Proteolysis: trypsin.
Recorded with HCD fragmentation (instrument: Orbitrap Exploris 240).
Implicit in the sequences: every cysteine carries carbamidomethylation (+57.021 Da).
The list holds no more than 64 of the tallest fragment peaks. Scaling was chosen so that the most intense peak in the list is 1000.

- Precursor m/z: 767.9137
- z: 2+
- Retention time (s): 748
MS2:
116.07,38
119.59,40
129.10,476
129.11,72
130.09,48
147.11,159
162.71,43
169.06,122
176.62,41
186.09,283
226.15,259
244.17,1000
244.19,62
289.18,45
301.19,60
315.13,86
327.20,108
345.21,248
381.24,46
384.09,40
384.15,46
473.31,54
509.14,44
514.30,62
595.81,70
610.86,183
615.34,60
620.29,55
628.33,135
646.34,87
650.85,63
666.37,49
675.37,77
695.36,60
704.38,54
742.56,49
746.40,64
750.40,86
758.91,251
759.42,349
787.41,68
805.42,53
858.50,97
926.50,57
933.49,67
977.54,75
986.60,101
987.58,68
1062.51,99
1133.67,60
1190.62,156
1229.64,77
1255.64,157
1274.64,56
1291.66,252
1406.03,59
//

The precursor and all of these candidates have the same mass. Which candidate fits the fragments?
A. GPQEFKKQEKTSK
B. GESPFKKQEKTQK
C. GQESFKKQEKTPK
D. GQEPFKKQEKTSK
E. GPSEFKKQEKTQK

C. Looking at matched b and y ions, we get 1 for A, 1 for B, 18 for C, 5 for D and 1 for E.

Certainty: 99%
Ions assigned: 129.10 y1-H2O, 130.09 y1-NH3, 147.11 y1, 169.06 b2-NH3, 186.09 b2, 226.15 y2-H2O, 244.17 y2, 315.13 b3, 327.20 y3-H2O, 345.21 y3, 384.15 b4-H2O, 473.31 y4, 514.30 KKQE internal, 595.81 b10++, 610.86 y10++, 646.34 b11++, 666.37 y11-H2O++, 675.37 y11++, 758.91 p-H2O++, 759.42 p-H2O++ isotope, 787.41 b7-H2O, 805.42 b7, 858.50 y7, 933.49 b8, 986.60 y8, 1062.51 b9, 1133.67 y9, 1190.62 b10, 1274.64 b11-NH3, 1291.66 b11